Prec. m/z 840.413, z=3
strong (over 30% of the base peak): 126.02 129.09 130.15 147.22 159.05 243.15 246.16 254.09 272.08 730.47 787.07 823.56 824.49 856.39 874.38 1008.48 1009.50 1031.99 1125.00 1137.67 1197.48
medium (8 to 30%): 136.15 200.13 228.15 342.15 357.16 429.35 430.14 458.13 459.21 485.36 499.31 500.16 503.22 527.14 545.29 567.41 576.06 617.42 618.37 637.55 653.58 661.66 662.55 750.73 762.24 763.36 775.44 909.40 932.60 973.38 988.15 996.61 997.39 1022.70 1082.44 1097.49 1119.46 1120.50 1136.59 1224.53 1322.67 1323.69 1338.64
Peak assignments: y1-18 129.09, immonium Y 136.15, y1 147.22, immonium W 159.05, y2-18 228.15, y2 246.16, b2-18 254.09, b2 272.08, y3-18 357.16, a3 430.14, b3 458.13, y4-18 485.36, y4 503.22, b4-18 527.14, b4 545.29, y5 617.42, y10^2 661.66, y6 730.47, y13^2 823.56, b7-18 856.39, b7 874.38, y16^2 988.15, y8 1008.48, y8+i 1009.50, y17-18^2 1022.70, y17^2 1031.99, y9-17 1119.46, y18^2 1125.00, y9 1136.59, b18^2 1137.67, b10 1197.48, y10 1322.67
Peptide: (+42.01)-TQWSNKSPPEWQDYINKEVK
Confidence: high, 99%
Molecular formula: C114H167N29O36; Explained intensity: 62%; Backbone bonds with an ion: 12 of 19; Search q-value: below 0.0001; Neutral mass: 2518.217 Da; Order taken from the database: T1-Q2, N5-S7, P8-E10, D13-Y14, K17-E18

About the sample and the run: Origin (species): Xenopus laevis. Conditions of this sample: material: egg extract; extract: biotinylated H3.3 N-terminal tail peptide pull-down, streptavidin beads. enzyme=trypsin. Instrument used: Orbitrap Fusion. Fragmentation used: HCD. Fragment tolerance: 0.5 m/z.